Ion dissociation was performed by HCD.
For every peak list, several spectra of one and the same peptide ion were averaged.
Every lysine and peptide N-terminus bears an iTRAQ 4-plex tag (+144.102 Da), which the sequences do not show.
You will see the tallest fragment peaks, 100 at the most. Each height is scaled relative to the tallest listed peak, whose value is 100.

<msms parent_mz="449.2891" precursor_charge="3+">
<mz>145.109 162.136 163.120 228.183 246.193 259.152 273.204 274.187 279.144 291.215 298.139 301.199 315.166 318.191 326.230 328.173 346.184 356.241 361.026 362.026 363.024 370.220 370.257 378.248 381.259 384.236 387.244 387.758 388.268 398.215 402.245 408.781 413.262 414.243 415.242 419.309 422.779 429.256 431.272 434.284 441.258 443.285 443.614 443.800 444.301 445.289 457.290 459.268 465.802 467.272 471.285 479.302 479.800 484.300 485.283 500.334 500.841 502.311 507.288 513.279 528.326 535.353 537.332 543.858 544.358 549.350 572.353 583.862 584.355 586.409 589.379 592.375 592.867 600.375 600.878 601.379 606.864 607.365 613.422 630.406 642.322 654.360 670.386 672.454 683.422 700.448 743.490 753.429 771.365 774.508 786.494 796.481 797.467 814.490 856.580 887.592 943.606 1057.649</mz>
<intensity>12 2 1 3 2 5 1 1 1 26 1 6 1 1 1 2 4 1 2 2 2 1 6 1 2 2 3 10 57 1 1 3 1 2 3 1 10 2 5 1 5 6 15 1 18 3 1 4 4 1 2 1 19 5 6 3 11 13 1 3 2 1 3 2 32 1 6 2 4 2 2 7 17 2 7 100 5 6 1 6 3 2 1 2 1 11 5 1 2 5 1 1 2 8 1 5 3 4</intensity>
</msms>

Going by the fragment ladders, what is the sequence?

A precursor at m/z 449.2891 with charge 3+ means a neutral mass of 1344.845 Da.

Series: y; read from: C-terminus; start: water plus a proton (19.018):
y1 291.215: +272.197 = K(+144.10)
y2 388.268: +97.053 = P
y3 502.311: +114.043 = N
y4 774.508: +272.197 = K(+144.10)
y5 887.592: +113.084 = L/I
Spacing between the final y ion and MH+: 458.26 = residues not identified by this step

b series, N-terminal end first, starting from the mass of a proton (1.007):
b1 259.152: +258.145 = N with the terminal +144.10
b2 346.184: +87.032 = S
b3 459.268: +113.084 = L/I
b4 572.353: +113.085 = L/I

The peptide NSILKNPK is the match, with a theoretical mass of 1344.845 Da. The steps do not tell L from I, so the letters chosen there are not shown by the ladders.

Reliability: 0.99
Annotated peaks:
mz,ion
291.215,y1+
388.268,y2+
502.311,y3+
774.508,y4+
387.758,y4++
887.592,y5+
444.301,y5++
500.841,y6++
544.358,y7++
259.152,b1+
346.184,b2+
459.268,b3+
572.353,b4+
422.779,b5++
479.800,b6++
528.326,b7++
273.204,y1-H2O+
274.187,y1-NH3+
370.257,y2-H2O+
484.300,y3-H2O+
485.283,y3-NH3+
535.353,y7-H2O++
328.173,b2-H2O+
441.258,b3-H2O+
471.285,b6-NH3++
318.191,a2+
431.272,a3+
443.285,parent-H2O+++
443.614,parent-NH3+++
387.244,int KN
500.334,int LKN
586.409,int SILK
613.422,int ILKN
145.109,intact tag